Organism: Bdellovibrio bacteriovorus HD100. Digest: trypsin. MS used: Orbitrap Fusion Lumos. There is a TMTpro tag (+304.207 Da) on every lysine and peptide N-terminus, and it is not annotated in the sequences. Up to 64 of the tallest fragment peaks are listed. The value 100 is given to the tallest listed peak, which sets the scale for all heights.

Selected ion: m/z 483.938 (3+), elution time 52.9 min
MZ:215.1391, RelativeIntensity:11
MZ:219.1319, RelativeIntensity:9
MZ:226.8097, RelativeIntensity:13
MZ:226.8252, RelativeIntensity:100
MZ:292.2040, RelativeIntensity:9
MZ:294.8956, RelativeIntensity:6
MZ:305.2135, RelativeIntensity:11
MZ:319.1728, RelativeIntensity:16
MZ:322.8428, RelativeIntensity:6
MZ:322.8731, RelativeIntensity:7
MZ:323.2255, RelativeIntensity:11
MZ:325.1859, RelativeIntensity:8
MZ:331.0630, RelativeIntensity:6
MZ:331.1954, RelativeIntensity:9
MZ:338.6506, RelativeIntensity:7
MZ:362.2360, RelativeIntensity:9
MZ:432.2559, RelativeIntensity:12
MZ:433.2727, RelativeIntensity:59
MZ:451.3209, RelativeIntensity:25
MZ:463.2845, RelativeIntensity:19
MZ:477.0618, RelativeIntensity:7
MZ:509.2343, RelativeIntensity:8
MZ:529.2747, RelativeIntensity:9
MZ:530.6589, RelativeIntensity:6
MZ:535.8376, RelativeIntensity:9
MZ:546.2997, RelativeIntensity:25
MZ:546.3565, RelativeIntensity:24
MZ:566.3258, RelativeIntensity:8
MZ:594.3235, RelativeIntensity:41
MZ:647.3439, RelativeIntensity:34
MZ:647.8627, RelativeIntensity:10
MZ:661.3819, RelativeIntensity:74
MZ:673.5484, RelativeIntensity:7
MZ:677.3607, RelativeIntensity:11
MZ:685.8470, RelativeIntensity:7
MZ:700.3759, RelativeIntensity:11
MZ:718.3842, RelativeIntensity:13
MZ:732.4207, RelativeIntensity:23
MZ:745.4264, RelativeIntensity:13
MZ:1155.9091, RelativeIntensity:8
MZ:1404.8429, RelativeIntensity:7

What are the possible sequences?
{"GALDAATNLGSR": "99%"}

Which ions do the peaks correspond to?
319.1728: y3 +GSR, 432.2559: y4 +L, 546.2997: y5 +N, 647.3439: y6 +T, 718.3842: y7 +A, 362.2360: b1 +G, 433.2727: b2 +A, 546.3565: b3 +L, 661.3819: b4 +D, 732.4207: b5 +A, 529.2747: y5-NH3, 700.3759: y7-H2O, 305.2135: tag ion

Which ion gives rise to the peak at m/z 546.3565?
The ion b3 accounts for m/z 546.3565: the first 3 residues (GAL), charge 1+.

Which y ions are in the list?
y3, y4, y5, y6 and y7.

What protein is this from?
UgpQ protein (ugpQ, Q6MJG0), residues 238 to 249.